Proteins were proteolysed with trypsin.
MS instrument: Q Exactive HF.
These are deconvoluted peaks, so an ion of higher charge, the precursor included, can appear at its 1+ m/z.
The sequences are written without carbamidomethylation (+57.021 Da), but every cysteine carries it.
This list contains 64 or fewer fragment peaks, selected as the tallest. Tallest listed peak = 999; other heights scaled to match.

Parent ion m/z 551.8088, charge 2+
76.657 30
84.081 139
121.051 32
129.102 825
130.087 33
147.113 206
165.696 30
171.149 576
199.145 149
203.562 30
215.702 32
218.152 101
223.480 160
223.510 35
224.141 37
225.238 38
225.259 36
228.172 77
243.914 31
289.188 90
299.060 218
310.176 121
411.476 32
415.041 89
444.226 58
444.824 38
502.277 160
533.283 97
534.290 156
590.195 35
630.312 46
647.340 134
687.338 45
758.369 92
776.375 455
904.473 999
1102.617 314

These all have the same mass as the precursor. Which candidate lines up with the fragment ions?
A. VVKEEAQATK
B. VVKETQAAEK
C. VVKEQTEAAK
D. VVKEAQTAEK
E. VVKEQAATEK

C
b and y ions matched in the spectrum: 6 for A, 6 for B, 8 for C, 6 for D and 6 for E.

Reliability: secure, 99%
Ion assignments: 84.081 -> imm(K-NH3) | 129.102 -> y1-H2O+ | 130.087 -> y1-NH3+ | 147.113 -> y1+ | 171.149 -> a2+ | 199.145 -> b2+ | 218.152 -> y2+ | 228.172 -> int(VK) | 289.188 -> y3+ | 444.226 -> y8-NH3++ | 502.277 -> y9++ | 630.312 -> y6-NH3+ | 647.340 -> y6+ | 758.369 -> y7-H2O+ | 776.375 -> y7+ | 904.473 -> y8+ | 1102.617 -> precursor+